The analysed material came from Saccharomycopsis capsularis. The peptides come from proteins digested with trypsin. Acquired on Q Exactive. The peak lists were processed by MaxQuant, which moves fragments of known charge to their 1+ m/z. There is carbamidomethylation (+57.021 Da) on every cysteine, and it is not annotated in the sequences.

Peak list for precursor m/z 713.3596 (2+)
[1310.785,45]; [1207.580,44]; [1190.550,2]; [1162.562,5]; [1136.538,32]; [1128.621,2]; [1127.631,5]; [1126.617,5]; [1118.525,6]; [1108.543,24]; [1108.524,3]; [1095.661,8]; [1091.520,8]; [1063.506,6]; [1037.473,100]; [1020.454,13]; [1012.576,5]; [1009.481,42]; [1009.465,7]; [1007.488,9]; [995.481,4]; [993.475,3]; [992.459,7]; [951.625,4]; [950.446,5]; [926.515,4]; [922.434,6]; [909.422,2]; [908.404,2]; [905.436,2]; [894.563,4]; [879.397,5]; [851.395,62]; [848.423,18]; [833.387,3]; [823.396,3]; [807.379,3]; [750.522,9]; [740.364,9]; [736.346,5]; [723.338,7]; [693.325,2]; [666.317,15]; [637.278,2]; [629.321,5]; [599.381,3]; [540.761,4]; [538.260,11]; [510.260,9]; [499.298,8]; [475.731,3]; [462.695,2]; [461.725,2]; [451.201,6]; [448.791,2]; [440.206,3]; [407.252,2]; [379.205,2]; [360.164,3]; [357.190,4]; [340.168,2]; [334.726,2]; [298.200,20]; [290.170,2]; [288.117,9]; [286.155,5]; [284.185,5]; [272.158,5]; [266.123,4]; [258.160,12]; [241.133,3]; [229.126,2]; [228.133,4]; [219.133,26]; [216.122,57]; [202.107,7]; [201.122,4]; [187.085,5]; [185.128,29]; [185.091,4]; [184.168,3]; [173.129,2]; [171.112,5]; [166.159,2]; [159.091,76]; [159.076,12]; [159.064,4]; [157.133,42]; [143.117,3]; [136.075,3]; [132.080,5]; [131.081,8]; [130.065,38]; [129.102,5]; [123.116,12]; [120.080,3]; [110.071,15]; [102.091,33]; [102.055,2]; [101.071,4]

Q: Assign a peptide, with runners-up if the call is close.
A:
  SAELHQGQWVAIS [0.99]

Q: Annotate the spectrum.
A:
ion	m/z
immonium Q	101.071
immonium E	102.055
immonium H	110.071
a2	131.081
int(VA-28)	143.117
int(AI-28)	157.133
b2	159.076
immonium W	159.091
int(VA)	171.112
int(AI)	185.128
y2-18	201.122
y2	219.133
int(WV-28)	258.160
int(HQ)	266.123
y3-18	272.158
int(WV)	286.155
b3	288.117
y3	290.170
int(WVA)	357.190
int(LHQ)	379.205
int(HQGQ)	451.201
b5	538.260
b6	666.317
b7	723.338
a8	823.396
b8-18	833.387
b8	851.395
a9	1009.481
b9-17	1020.454
b9	1037.473
a10	1108.543
b10-18	1118.525
b10	1136.538
b11-17	1190.550
b11	1207.580

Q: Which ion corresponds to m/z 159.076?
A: The ion b2 accounts for m/z 159.076: the first 2 residues (SA), charge 1+.

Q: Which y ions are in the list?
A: y2 and y3.